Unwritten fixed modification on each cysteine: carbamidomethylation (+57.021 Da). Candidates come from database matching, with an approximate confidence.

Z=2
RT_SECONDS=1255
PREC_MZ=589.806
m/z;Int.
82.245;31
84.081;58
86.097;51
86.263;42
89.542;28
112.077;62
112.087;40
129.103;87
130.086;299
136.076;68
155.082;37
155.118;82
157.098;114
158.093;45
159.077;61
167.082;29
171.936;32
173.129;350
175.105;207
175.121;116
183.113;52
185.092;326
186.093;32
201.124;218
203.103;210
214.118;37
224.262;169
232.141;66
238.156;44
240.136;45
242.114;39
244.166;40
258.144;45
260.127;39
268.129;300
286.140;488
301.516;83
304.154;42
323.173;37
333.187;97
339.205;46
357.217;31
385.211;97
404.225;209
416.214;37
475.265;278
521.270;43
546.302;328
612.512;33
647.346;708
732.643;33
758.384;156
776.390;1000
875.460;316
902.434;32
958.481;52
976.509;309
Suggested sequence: TTTVETAAATGR, probability 99%
Molecular formula: C47H83N15O20
Monoisotopic mass: 1177.5939 Da
Explained intensity: 72%
Protein: ATP synthase subunit beta (atpD, A0ABY6IBQ4)
Protein positions: 2-13
Protein's organism: Streptomyces peucetius
Measured neutral mass: 1177.597 Da
Assignments:
Imm-R-NH3 112.087
y1-NH3 158.093
int. TG 159.077
int. TV-CO 173.129
a2 175.105
y1 175.121
int. TV-H2O 183.113
b2-H2O 185.092
int. TV 201.124
b2 203.103
int. AAA 214.118
y2 232.141
b3-H2O 286.140
b3 304.154
y3 333.187
b4-H2O 385.211
y4 404.225
y5 475.265
y6 546.302
y7 647.346
y8-H2O 758.384
y8 776.390
y9 875.460
y10 976.509

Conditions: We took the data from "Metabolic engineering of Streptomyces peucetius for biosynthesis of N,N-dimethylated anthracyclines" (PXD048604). Sample organism: Streptomyces peucetius subsp. caesius. Peptides were generated by digestion with trypsin. MS/MS on Q Exactive HF, fragmentation by HCD.